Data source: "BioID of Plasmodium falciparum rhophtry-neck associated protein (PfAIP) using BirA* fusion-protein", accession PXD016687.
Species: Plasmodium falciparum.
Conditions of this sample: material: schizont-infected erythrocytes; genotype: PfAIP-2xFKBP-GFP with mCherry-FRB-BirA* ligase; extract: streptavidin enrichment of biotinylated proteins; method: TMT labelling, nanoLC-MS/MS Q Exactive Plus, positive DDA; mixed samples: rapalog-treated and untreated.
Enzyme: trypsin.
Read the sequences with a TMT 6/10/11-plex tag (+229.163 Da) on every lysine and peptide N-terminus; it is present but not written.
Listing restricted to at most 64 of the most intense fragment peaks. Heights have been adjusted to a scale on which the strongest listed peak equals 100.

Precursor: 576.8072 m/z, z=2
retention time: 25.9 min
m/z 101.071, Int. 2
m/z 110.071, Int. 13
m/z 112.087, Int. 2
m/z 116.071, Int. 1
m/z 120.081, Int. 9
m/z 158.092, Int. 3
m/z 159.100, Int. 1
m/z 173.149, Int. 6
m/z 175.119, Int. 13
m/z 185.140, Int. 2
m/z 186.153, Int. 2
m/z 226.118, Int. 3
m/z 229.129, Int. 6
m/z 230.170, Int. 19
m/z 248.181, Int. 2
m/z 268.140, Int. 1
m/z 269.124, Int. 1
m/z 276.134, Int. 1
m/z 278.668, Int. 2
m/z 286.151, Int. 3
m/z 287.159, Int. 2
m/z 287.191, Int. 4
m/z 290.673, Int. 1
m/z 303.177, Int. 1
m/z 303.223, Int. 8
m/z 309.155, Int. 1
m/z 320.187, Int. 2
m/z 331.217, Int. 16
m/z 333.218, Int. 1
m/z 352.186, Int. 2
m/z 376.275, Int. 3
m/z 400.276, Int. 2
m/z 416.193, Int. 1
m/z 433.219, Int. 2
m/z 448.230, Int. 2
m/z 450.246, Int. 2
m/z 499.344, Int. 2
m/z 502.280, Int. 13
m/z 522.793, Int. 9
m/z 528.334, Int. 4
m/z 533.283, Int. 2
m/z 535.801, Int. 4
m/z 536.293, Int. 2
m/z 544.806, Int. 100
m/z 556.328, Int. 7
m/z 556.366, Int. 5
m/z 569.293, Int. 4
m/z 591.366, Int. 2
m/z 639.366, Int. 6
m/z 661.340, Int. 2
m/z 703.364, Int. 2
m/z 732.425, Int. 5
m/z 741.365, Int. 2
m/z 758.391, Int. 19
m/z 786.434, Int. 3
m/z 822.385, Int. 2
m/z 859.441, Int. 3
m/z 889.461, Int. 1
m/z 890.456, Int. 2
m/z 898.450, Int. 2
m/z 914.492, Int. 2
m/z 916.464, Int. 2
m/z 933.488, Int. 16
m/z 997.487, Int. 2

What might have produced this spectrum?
{"TPQM(ox)FQR": "98%"}

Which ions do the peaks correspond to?
Q immonium at 101.071, R-NH3 immonium at 112.087, F immonium at 120.081, y1-NH3+ at 158.092, y1+ at 175.119, tag ion at 230.170, y2-NH3+ at 286.151, y2+ at 303.177, a1+ at 303.223, b1+ at 331.217, a2+ at 400.276, y3-NH3+ at 433.219, y3+ at 450.246, a3+ at 528.334, y4-CH4SO+ at 533.283, precursor-CH4SO++ at 544.806, b3+ at 556.328, b4-CH4SO+ at 639.366, y5-CH4SO+ at 661.340, b4+ at 703.364, y6-CH4SO+ at 758.391, b5-CH4SO+ at 786.434, y6+ at 822.385, b6-CH4SO+ at 914.492

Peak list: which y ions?
y1, y2, y3 and y6.

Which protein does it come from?
Inner membrane complex protein 1g, putative (PF3D7_0525800, Q8I3K7), residues 287 to 293.